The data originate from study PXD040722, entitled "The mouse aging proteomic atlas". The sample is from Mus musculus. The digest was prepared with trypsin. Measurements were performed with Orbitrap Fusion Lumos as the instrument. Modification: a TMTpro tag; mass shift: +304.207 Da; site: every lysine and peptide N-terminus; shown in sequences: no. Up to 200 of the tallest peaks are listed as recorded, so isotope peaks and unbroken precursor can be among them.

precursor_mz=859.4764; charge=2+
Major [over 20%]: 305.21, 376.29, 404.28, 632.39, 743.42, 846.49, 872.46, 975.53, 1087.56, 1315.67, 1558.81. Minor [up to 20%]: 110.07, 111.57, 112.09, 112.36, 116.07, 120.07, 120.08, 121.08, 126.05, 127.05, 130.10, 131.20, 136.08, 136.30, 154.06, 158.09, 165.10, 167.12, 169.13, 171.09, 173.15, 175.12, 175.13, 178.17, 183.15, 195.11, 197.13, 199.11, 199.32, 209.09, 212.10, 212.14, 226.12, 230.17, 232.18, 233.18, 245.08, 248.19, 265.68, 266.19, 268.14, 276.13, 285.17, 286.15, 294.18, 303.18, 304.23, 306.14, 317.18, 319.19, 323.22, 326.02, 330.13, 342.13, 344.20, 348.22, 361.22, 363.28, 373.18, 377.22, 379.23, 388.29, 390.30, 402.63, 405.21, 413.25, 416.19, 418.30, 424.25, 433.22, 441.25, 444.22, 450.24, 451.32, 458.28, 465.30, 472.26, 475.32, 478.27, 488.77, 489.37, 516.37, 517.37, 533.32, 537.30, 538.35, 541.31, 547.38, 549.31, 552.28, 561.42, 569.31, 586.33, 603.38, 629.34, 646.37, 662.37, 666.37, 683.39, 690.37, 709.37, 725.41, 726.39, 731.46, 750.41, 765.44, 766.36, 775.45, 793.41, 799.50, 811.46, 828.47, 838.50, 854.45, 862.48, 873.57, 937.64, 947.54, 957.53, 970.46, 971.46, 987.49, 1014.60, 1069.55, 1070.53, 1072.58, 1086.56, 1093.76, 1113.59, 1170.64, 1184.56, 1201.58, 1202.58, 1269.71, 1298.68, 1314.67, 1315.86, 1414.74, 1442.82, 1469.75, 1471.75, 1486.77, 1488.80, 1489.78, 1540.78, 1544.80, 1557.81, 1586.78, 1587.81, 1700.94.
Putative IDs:
- VLDVDEPPVFQR (high, 99%)
Mods: only the fixed ones
Calculated monoisotopic mass: 1716.9371 Da
Mass error: +0.7 ppm
Intensity explained: 59%
Bond coverage: 11 of 11
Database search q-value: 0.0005
From protein: Cadherin-5 (Cdh5, P55284)
Protein positions: 362-373
Neutral mass: 1716.938 Da
Cleavage: one end was not made by the enzyme
Order taken from the database: none
Labelled peaks: 743.42: y6 | 872.46: y7 | 404.28: b1 | 632.39: b3 | 846.49: b5 | 975.53: b6 | 305.21: whole tag | 376.29: a1 | 726.39: y6-17 | 175.12: y1 | 1086.56: y9 | 517.37: b2 | 294.18: int. PPV | 731.46: b4 | 854.45: y7-18 | 1314.67: y11 | 450.24: y3 | 569.31: int. PPVFQ | 433.22: y3-17 | 441.25: int. PPVF | 169.13: int. PV-28 | 646.37: y5 | 276.13: int. FQ | 987.49: y8 | 286.15: y2-17 | 303.18: y2 | 120.08: imm F | 1201.58: y10 | 947.54: a6 | 629.34: y5-17 | 245.08: int. DE | 158.09: y1-17 | 197.13: int. PV | 112.09: imm R-17 | 342.13: int. DEP | 1184.56: y10-17 | 344.20: int. PVF | 195.11: int. PP | 957.53: b6-18 | 1072.58: b7 | 472.26: int. PVFQ | 970.46: y8-17 | 330.13: int. DVD | 549.31: y4 | 489.37: a2 | 285.17: y2-18 | 167.12: int. PP-28 | 121.08: imm F 13C